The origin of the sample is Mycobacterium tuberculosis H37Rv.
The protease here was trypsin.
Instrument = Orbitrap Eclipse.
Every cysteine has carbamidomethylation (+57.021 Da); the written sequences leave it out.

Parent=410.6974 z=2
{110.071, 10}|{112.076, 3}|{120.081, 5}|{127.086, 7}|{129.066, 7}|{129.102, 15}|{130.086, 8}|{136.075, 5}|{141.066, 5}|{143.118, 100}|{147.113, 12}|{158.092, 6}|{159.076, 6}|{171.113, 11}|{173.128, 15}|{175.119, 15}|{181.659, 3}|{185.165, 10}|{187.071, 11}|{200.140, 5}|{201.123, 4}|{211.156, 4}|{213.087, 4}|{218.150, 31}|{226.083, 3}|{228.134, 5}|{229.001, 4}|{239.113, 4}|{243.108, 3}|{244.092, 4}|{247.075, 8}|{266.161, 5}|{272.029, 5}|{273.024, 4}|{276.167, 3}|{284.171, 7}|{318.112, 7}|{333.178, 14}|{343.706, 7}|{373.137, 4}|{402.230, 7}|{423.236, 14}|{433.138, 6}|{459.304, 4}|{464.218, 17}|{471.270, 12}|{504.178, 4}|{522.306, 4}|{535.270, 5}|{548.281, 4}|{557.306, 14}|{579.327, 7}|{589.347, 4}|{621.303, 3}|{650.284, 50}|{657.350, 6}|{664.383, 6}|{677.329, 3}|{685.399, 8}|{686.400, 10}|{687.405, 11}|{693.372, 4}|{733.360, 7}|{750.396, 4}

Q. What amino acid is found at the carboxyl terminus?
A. Lysine, i.e. K.

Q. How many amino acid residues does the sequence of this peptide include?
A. It contains 8 residues.

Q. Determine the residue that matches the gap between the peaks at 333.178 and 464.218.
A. Taking the difference yields 131.040, in agreement with methionine (M), residue mass 131.040.

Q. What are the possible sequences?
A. GLGEMDAK - 0.99

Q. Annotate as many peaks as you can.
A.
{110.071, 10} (?)|{112.076, 3} (?)|{120.081, 5} (?)|{127.086, 7} (?)|{129.066, 7} (?)|{129.102, 15} (y1-H2O)|{130.086, 8} (y1-NH3)|{136.075, 5} (?)|{141.066, 5} (?)|{143.118, 100} (a2)|{147.113, 12} (y1)|{158.092, 6} (?)|{159.076, 6} (internal GE-CO)|{171.113, 11} (b2)|{173.128, 15} (?)|{175.119, 15} (?)|{181.659, 3} (?)|{185.165, 10} (?)|{187.071, 11} (internal GE)|{200.140, 5} (a3)|{201.123, 4} (y2-NH3)|{211.156, 4} (?)|{213.087, 4} (?)|{218.150, 31} (y2)|{226.083, 3} (?)|{228.134, 5} (b3)|{229.001, 4} (?)|{239.113, 4} (?)|{243.108, 3} (?)|{244.092, 4} (?)|{247.075, 8} (internal MD)|{266.161, 5} (?)|{272.029, 5} (?)|{273.024, 4} (?)|{276.167, 3} (?)|{284.171, 7} (?)|{318.112, 7} (internal GEM)|{333.178, 14} (y3)|{343.706, 7} (?)|{373.137, 4} (?)|{402.230, 7} (?)|{423.236, 14} (?)|{433.138, 6} (internal GEMD)|{459.304, 4} (?)|{464.218, 17} (y4)|{471.270, 12} (?)|{504.178, 4} (?)|{522.306, 4} (?)|{535.270, 5} (?)|{548.281, 4} (?)|{557.306, 14} (?)|{579.327, 7} (?)|{589.347, 4} (?)|{621.303, 3} (?)|{650.284, 50} (y6)|{657.350, 6} (?)|{664.383, 6} (?)|{677.329, 3} (?)|{685.399, 8} (?)|{686.400, 10} (?)|{687.405, 11} (?)|{693.372, 4} (?)|{733.360, 7} (?)|{750.396, 4} (?)

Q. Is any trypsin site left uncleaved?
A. The peptide contains none.

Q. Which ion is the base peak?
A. Ion: a2. m/z: 143.118. Corresponds to the first 2 residues (GL), charge 1+, minus CO.

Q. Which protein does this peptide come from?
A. DNA gyrase subunit B (gyrB, P9WG45), residues 612 to 619.

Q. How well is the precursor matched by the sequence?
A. The theoretical m/z is 410.6971, which gives an error of +0.7 ppm.